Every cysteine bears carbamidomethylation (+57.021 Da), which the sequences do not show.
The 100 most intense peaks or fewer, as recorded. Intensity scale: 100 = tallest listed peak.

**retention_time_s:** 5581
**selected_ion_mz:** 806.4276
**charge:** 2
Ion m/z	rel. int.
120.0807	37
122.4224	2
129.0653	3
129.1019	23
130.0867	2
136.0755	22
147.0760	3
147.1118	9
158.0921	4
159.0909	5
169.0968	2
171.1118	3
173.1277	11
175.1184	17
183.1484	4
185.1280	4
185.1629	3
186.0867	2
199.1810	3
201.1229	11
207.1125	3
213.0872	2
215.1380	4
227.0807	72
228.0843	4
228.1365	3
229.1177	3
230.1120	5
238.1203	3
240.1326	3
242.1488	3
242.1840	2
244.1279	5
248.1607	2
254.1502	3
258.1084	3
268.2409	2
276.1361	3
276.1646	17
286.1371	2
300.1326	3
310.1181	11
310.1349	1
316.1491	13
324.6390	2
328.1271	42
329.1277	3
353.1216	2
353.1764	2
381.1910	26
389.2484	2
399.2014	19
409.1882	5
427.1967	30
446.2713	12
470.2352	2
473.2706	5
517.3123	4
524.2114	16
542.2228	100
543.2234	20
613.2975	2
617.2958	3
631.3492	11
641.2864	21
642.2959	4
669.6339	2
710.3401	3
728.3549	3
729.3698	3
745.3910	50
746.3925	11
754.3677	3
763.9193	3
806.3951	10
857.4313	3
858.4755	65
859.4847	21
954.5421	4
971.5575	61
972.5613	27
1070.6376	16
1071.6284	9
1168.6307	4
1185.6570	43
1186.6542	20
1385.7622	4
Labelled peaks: none
Match: none found
Precursor neutral mass: 1610.841 Da

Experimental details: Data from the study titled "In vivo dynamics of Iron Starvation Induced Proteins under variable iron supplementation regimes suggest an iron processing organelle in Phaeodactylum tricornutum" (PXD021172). Organism: Phaeodactylum tricornutum. Conditions of this sample: material: cells. enzyme=trypsin. The instrument used was Q Exactive Plus.